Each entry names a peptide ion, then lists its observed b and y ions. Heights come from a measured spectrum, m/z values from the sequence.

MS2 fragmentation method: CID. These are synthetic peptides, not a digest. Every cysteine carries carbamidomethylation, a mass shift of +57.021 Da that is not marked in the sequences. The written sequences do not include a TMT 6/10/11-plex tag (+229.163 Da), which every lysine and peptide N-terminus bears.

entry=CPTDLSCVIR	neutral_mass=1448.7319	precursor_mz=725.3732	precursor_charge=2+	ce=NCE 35
288.20 = 2 = y2
387.27 = 1 = y3
390.20 = 35 = b1
547.30 = 2 = y4
588.30 = 3 = b3
634.33 = 5 = y5
703.33 = 100 = b4
747.42 = 88 = y6
816.41 = 8 = b5
862.45 = 5 = y7
903.44 = 4 = b6
963.49 = 2 = y8
1060.55 = 75 = y9
1063.47 = 6 = b7
1162.54 = 8 = b8
1275.63 = 10 = b9
//

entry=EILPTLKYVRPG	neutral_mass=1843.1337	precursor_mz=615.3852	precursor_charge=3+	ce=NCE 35
329.19 = 12 = y3
359.21 = 54 = b1
428.26 = 12 = y4
472.30 = 58 = b2
474.80 = 12 = y6++
531.34 = 15 = y7++
581.86 = 15 = y8++
585.38 = 100 = b3
591.32 = 27 = y5
627.42 = 88 = b7++
630.39 = 69 = y9++
686.93 = 69 = y10++
708.95 = 81 = b8++
743.47 = 81 = y11++
758.48 = 100 = b9++
783.48 = 15 = b5
836.53 = 50 = b10++
896.57 = 8 = b6
948.58 = 12 = y6
1061.67 = 4 = y7
1259.77 = 31 = y9
//

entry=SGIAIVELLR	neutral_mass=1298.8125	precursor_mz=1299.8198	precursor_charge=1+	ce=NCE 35
374.22 = 3 = b2
401.29 = 4 = y3
487.31 = 21 = b3
530.33 = 5 = y4
558.34 = 46 = b4
629.40 = 2 = y5
671.43 = 51 = b5
742.48 = 6 = y6
770.50 = 39 = b6
813.52 = 4 = y7
899.54 = 100 = b7
926.60 = 3 = y8
983.62 = 8 = y9
1012.62 = 83 = b8
1125.71 = 45 = b9
//